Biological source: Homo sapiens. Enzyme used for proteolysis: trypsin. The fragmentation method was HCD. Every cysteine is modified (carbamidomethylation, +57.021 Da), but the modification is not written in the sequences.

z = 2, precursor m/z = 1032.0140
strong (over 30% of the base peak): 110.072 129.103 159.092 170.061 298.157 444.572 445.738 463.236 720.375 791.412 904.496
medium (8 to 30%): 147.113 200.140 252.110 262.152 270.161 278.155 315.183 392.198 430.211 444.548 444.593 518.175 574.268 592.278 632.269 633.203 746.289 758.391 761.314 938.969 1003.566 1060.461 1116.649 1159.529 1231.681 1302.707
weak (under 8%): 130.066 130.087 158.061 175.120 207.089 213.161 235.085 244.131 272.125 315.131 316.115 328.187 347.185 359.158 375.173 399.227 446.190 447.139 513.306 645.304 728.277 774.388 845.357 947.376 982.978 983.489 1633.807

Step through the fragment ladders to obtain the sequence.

The precursor ion at m/z 1032.0140 carries charge 2+, so its neutral mass is 2062.013 Da.

The y series goes from the C-terminus, and its starting value is water plus a proton (19.018):
y1 147.113: +128.095 = K
y2 278.155: +131.042 = M
y3 392.198: +114.043 = N
y4 463.236: +71.038 = A
y5 592.278: +129.042 = E
y6 720.375: +128.097 = K
y7 791.412: +71.037 = A
y8 904.496: +113.084 = L/I
y9 1003.566: +99.070 = V
y10 1116.649: +113.083 = L/I
y11 1231.681: +115.032 = D
y12 1302.707: +71.026 = A
y? 1633.807: +331.100 = a gap, not read here
The last y ion falls 429.21 short of MH+, which corresponds to a gap, not read here

Reading from the N-terminal end, the b series starts at a proton (1.007):
b2 315.183: +314.176 = maybe K + W; order not shown
b3 430.211: +115.028 = D
b5 632.269: +202.058 = maybe A + M, or D + S; order not shown
b6 761.314: +129.045 = E
b? 947.376: +186.062 = maybe W, or A + D, or E + G; order not shown
b? 1060.461: +113.085 = L/I
b? 1159.529: +99.068 = V

Result: [314.176 Da]D[202.058 Da]EADLVLAKEANMK, incomplete where a mass is shown. L = Leu or Ile.

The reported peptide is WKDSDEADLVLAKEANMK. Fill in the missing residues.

314.176 = WK (calculated 314.174)
202.058 = SD (calculated 202.059)
The peptide's calculated mass is 2062.004 Da.

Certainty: very high
Fragment matches:
mz,ion
129.103,y1-18
130.087,y1-17
147.113,y1
159.092,W immonium
200.140,int(AK)
213.161,int(LV)
244.131,int(KD)
278.155,y2
298.157,b2-17
315.131,int(EAN)
315.183,b2
316.115,int(DEA)
328.187,int(DLV)
375.173,y3-17
392.198,y3
399.227,int(ADLV)
430.211,b3
446.190,int(KDSD)
447.139,int(DSDE)
463.236,y4
574.268,y5-18
592.278,y5
632.269,b5
720.375,y6
761.314,b6
774.388,y7-17
791.412,y7
904.496,y8
938.969,y17^2
947.376,b8
1003.566,y9
1060.461,b9
1116.649,y10
1159.529,b10
1231.681,y11
1302.707,y12
1633.807,y15